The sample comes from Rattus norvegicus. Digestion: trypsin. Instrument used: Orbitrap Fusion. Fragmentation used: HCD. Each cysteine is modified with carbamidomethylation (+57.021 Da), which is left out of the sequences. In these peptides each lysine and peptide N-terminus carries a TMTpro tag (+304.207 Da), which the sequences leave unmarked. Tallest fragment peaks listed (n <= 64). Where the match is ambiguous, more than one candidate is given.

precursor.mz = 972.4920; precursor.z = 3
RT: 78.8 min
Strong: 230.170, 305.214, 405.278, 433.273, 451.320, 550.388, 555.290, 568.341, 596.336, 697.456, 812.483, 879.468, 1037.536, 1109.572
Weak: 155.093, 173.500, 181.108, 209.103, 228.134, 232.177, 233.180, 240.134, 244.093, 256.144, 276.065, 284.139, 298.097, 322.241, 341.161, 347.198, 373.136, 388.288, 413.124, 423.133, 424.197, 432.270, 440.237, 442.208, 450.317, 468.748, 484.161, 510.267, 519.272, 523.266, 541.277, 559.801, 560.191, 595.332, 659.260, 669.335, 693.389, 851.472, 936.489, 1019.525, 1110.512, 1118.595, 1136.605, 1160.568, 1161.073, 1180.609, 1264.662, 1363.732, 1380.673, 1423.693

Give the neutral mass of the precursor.
2914.454 Da, the result of (m/z minus 1.00728) times 3.

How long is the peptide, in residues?
Its length is 19 residues.

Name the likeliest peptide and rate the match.
QYPWGTVQVENEAHCDFVK
Posterior probability: 99%

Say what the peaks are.
m/z 433.27: b(1)
m/z 596.34: b(2)
m/z 451.32: y(1)
m/z 697.46: y(3)
m/z 568.34: a(2)
m/z 812.48: y(4)
m/z 550.39: y(2)
m/z 555.29: y(6)++
m/z 305.21: whole tag
m/z 1037.54: b(6)
m/z 879.47: b(4)
m/z 405.28: a(1)
m/z 1109.57: y(6)
m/z 1136.61: b(7)
m/z 284.14: int. PW
m/z 936.49: b(5)
m/z 209.10: int. AH
m/z 1019.53: b(6)-H2O
m/z 1264.66: b(8)
m/z 228.13: int. VQ
m/z 341.16: int. PWG
m/z 851.47: a(4)
m/z 413.12: int. HCD
m/z 256.14: int. PW-CO
m/z 669.34: int. PWGTVQ
m/z 1161.07: y(17)++ isotope
m/z 1180.61: y(7)
m/z 298.10: int. HC
m/z 1118.60: b(7)-H2O
m/z 442.21: int. PWGT
m/z 244.09: int. EN
m/z 276.07: int. CD
m/z 1160.57: y(17)++
m/z 423.13: int. CDF
m/z 373.14: int. ENE
m/z 693.39: b(3)
m/z 181.11: int. AH-CO
m/z 560.19: int. HCDF
m/z 484.16: int. AHCD
m/z 541.28: int. PWGTV
m/z 1363.73: b(9)
m/z 1423.69: y(9)

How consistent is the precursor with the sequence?
The computed m/z is 972.4929; the error is therefore -0.9 ppm.